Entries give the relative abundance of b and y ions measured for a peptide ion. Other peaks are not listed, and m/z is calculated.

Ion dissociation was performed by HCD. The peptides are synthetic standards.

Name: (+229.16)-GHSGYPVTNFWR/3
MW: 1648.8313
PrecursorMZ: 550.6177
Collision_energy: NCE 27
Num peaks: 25
175.119 40 y1
212.629 30 b2^2+
256.145 60 b3^2+
284.656 380 b4^2+
361.198 30 y2
366.187 629 b5^2+
414.714 120 b6^2+
424.251 100 b2
460.243 999 y7^2+
464.248 120 b7^2+
508.267 50 y3
511.283 30 b3
514.772 30 b8^2+
541.775 70 y8^2+
568.304 270 b4
571.793 20 b9^2+
622.310 100 y4
645.327 10 b10^2+
723.357 500 y5
731.367 619 b5
822.426 150 y6
919.478 529 y7
927.489 10 b7
1082.542 10 y8
1139.563 10 y9

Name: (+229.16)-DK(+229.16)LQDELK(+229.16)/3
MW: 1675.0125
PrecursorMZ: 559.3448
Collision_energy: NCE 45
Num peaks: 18
345.197 679 b1
351.731 310 b2^2+
376.276 709 y1
408.273 130 b3^2+
472.302 200 b4^2+
489.360 440 y2
529.816 999 b5^2+
594.337 320 b6^2+
618.402 529 y3
650.879 30 b7^2+
666.419 140 y7^2+
702.455 130 b2
733.429 300 y4
861.488 200 y5
943.598 50 b4
974.572 140 y6
1058.625 200 b5
1187.667 60 b6

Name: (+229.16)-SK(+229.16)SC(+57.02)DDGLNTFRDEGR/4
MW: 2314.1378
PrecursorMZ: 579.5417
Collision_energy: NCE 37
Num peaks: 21
175.119 200 y1
232.140 666 y2
337.734 67 b2^2+
361.183 599 y3
381.250 67 b3^2+
461.265 67 b4^2+
476.210 200 y4
518.779 466 b5^2+
576.292 799 b6^2+
582.791 932 y10^2+
604.803 999 b7^2+
640.305 400 y11^2+
652.328 466 b13^3+
661.345 400 b8^2+
695.342 266 b14^3+
697.818 67 y12^2+
714.349 333 b15^3+
718.366 266 b9^2+
768.890 67 b10^2+
821.350 67 y14^2+
994.470 133 y8

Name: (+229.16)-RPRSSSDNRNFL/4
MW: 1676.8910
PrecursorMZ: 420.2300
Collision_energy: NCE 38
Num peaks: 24
132.102 270 y1
193.639 130 b1^2+
213.813 20 b3^3+
242.824 30 b4^3+
271.835 30 b5^3+
279.170 70 y2
300.845 30 b6^3+
320.216 70 b3^2+
339.188 609 b7^3+
377.202 140 b8^3+
386.271 30 b1
407.248 20 b5^2+
429.236 669 b9^3+
450.764 80 b6^2+
467.250 999 b10^3+
508.278 689 b7^2+
516.273 50 b11^3+
549.314 50 y4
565.299 220 b8^2+
643.350 10 b9^2+
646.821 20 y11^2+
663.357 110 y5
700.371 20 b10^2+
778.384 20 y6

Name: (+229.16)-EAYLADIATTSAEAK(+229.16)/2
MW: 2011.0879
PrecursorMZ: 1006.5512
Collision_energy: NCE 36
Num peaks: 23
359.213 579 b1
376.276 529 y1
430.250 729 b2
447.313 579 y2
576.355 200 y3
593.313 899 b3
647.393 190 y4
706.397 500 b4
734.425 220 y5
777.434 260 b5
835.472 220 y6
892.461 999 b6
936.520 240 y7
1005.545 250 b7
1007.557 320 y8
1076.583 180 b8
1120.641 230 y9
1177.630 30 b9
1235.668 110 y10
1306.705 130 y11
1419.789 80 y12
1565.790 20 b13
1653.890 20 y14

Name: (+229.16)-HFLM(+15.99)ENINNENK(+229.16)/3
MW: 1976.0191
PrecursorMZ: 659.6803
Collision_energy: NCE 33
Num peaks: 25
257.652 30 b2^2+
314.194 170 b3^2+
367.229 200 b1
376.276 290 y1
387.712 509 b4^2+
452.233 450 b5^2+
480.769 10 y6^2+
490.319 669 y2
509.255 999 b6^2+
514.298 290 b2
565.797 260 b7^2+
619.361 350 y3
622.818 60 b8^2+
627.382 470 b3
679.840 40 b9^2+
733.404 400 y4
744.361 50 b10^2+
774.417 140 b4
847.447 490 y5
903.460 100 b5
960.531 50 y6
1017.503 230 b6
1074.574 20 y7
1130.587 60 b7
1244.630 20 b8

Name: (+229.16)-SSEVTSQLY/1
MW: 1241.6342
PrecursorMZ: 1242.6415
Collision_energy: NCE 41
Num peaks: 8
182.081 20 y1
317.202 190 b1
404.234 260 b2
533.277 999 b3
632.345 280 b4
733.393 150 b5
820.425 60 b6
948.484 20 b7

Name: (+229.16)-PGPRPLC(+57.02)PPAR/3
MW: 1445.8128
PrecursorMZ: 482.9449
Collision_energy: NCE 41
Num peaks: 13
175.119 999 y1
319.203 100 b4^2+
343.209 70 y3
384.244 450 b2
424.271 200 b6^2+
440.262 470 y4
504.287 380 b7^2+
552.813 80 b8^2+
600.292 310 y5
601.339 100 b9^2+
636.858 150 b10^2+
713.376 110 y6
810.429 639 y7

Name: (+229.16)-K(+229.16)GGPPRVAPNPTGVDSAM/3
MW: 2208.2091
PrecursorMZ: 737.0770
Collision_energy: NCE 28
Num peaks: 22
150.058 420 y1
221.095 280 y2
294.218 20 b1^2+
308.127 80 y3
351.239 60 b3^2+
423.154 60 y4
526.342 40 b6^2+
575.877 40 b7^2+
579.244 40 y6
611.395 180 b8^2+
659.922 20 b9^2+
706.354 20 y14^2+
716.943 999 b10^2+
765.469 20 b11^2+
777.345 140 y8
815.993 440 b12^2+
844.504 539 b13^2+
894.038 440 b14^2+
951.552 440 b15^2+
988.440 20 y10
995.068 280 b16^2+
1030.586 220 b17^2+

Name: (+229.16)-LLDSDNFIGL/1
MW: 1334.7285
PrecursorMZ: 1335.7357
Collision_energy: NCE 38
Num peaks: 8
343.254 699 b1
456.338 270 b2
571.365 789 b3
658.397 320 b4
773.424 999 b5
887.467 839 b6
1034.536 280 b7
1147.620 60 b8

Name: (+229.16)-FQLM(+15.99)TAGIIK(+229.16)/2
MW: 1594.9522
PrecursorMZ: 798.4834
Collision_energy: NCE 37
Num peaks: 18
376.276 979 y1
377.239 659 b1
489.360 589 y2
505.297 999 b2
602.444 130 y3
618.381 519 b3
659.465 480 y4
730.502 599 y5
765.417 90 b4
831.550 370 y6
866.464 50 b5
937.501 50 b6
978.586 40 y7
994.523 100 b7
1091.670 30 y8
1107.607 70 b8
1219.728 30 y9
1220.691 50 b9